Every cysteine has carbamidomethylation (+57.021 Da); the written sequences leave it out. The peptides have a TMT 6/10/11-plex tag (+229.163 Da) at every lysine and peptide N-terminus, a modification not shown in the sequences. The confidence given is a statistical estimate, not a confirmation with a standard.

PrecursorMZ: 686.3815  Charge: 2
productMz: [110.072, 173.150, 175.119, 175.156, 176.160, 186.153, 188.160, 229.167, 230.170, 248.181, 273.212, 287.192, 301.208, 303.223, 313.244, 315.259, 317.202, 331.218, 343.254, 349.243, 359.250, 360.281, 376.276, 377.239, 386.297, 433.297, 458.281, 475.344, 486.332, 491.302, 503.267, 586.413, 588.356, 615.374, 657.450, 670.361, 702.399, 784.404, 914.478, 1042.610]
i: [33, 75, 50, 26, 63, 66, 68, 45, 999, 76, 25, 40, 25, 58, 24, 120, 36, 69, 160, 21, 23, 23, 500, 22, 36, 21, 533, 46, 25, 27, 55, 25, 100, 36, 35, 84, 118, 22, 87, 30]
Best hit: LDPDNPDK
Confidence: 99%
Competing matches: nothing close
Modifications: only the fixed ones | Precursor error: +2.7 ppm | Bonds covered: 6 of 7 | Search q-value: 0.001 | Measured neutral mass: 1370.748 Da
Fragment matches:
mz,ion
230.170,cleaved tag
315.259,a1
343.254,b1
359.250,y1-NH3
376.276,y1
458.281,b2
491.302,y2
588.356,y3
670.361,b4
702.399,y4
784.404,b5
914.478,y6

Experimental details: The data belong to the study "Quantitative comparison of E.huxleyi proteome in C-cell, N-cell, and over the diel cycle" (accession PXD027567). The sample is from Emiliania huxleyi. Proteins were subjected to digestion with trypsin. The measurements used Q Exactive HF as the mass spectrometer and HCD for fragmentation.